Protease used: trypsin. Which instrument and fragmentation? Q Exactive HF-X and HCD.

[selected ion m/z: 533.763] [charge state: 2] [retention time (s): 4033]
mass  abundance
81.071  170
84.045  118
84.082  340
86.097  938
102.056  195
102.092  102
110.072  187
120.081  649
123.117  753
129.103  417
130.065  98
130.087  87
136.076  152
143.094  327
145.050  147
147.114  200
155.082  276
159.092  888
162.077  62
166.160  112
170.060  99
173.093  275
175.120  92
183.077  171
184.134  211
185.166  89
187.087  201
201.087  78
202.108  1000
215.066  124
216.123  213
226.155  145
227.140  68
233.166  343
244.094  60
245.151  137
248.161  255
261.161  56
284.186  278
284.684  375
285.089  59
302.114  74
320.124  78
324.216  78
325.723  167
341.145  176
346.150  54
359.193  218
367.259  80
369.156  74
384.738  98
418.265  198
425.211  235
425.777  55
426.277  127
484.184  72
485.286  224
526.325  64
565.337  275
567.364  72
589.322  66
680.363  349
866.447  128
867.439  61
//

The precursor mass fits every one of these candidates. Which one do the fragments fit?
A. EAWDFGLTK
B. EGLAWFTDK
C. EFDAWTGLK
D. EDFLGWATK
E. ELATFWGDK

EAWDFGLTK, option A.

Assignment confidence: 0.99
Marked peaks:
mz,ion
147.114,y1
248.161,y2
418.265,y4
565.337,y5
680.363,y6
866.447,y7
201.087,b2
129.103,y1-H2O
130.087,y1-NH3
425.211,y7-NH3 2+
183.077,b2-H2O
369.156,b3-H2O
484.184,b4-H2O
102.056,a1
173.093,a2
320.124,int DFG
84.045,imm. E-H2O
84.082,imm. K-NH3
86.097,imm. L/I
120.081,imm. F
159.092,imm. W